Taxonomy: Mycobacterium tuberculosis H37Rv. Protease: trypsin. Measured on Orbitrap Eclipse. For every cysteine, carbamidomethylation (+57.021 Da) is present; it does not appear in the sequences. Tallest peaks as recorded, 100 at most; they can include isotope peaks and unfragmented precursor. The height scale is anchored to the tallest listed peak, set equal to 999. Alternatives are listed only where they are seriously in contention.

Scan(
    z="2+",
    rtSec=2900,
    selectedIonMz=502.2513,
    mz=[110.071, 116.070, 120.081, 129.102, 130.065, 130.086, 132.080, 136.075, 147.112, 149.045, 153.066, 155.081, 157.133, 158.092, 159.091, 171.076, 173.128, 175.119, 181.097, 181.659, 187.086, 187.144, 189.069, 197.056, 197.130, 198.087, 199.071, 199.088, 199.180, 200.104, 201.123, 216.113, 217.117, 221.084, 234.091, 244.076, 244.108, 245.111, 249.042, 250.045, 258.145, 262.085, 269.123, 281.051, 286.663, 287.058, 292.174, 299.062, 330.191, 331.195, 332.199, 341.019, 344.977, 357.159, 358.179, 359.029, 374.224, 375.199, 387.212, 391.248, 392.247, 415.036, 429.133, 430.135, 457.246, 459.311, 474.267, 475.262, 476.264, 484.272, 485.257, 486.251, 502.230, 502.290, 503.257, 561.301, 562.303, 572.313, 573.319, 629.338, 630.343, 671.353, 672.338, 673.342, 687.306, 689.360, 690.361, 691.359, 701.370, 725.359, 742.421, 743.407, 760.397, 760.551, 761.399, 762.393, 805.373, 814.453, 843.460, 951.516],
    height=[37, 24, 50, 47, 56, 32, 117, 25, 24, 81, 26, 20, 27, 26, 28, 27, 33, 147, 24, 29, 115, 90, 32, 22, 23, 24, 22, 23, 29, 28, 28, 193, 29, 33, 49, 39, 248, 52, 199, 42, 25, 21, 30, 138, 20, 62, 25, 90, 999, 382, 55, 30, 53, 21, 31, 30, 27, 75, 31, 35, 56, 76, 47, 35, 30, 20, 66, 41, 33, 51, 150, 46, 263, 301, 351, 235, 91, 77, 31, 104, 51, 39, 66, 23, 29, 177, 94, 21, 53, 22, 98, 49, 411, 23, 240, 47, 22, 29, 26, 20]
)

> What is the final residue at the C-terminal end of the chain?
That is arginine (R).

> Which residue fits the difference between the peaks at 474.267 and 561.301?
The gap amounts to 87.034; the matching residue is serine (S) at residue mass 87.032.

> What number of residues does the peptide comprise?
Residue count: 9.

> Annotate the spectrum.
y1 +R 175.119 | y3 +AE 375.199 | y4 +V 474.267 | y5 +S 561.301 | y6 +Q 689.360 | y7 +A 760.397 | b2 +GW 244.108 | y1-NH3 158.092 | y4-NH3 457.246 | y6-H2O 671.353 | y6-NH3 672.338 | a2 216.113 | SVA internal 258.145 | imm. W 159.091 | a2 13C 217.117 | b2 13C 245.111 | y5 13C 562.303 | y6-NH3 13C 673.342 | y6 13C 690.361 | y6 13C2 691.359 | y7 13C 761.399

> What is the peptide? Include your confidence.
GWAQSVAER
Confidence: high, 99%
Alternatives: none in contention

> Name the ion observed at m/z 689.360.
The peak at m/z 689.360 is the ion y6, which here means the last 6 residues (QSVAER), charge 1+.

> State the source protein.
Probable transcriptional regulatory protein (Rv2989, O53238), residues 171 to 179.

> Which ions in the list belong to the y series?
y1, y3, y4, y5, y6 and y7.